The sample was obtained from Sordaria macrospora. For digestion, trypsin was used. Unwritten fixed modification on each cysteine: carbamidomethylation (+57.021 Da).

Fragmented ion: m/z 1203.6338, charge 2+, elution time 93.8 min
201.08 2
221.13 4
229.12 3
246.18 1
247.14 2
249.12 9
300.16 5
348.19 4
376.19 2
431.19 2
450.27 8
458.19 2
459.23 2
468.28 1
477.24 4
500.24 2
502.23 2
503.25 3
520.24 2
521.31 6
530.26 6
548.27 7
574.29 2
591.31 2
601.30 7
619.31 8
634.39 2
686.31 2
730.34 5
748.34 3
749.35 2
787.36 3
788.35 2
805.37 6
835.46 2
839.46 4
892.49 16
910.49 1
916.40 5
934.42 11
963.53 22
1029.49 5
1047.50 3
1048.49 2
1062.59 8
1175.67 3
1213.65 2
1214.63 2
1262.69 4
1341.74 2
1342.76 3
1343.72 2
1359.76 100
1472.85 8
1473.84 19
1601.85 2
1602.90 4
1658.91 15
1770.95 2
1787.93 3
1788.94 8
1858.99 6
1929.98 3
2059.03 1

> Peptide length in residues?
The peptide has 24 residues.

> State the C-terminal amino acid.
Lysine, K.

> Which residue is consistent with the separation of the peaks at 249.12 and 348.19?
With a residue mass of 99.07, valine (V) matches the gap of 99.07.

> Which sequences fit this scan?
- TFVEAAEGELPSLVAGSNIAGFVK 99%

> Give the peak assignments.
246.18  y2 +VK
450.27  y4 +GF
521.31  y5 +A
634.39  y6 +I
835.46  y8 +SN
892.49  y9 +G
963.53  y10 +A
1062.59  y11 +V
1175.67  y12 +L
1262.69  y13 +S
1359.76  y14 +P
1472.85  y15 +L
1658.91  y17 +GE
1787.93  y18 +E
1858.99  y19 +A
249.12  b2 +TF
348.19  b3 +V
477.24  b4 +E
548.27  b5 +A
619.31  b6 +A
748.34  b7 +E
805.37  b8 +G
934.42  b9 +E
1047.50  b10 +L
1341.74  y14-H2O
1770.95  y18-NH3
459.23  b4-H2O
530.26  b5-H2O
601.30  b6-H2O
730.34  b7-H2O
787.36  b8-H2O
916.40  b9-H2O
1029.49  b10-H2O
221.13  a2
591.31  a6
229.12  internal VE
247.14  internal FV
300.16  internal VEA
376.19  internal FVE
468.28  internal PSLVA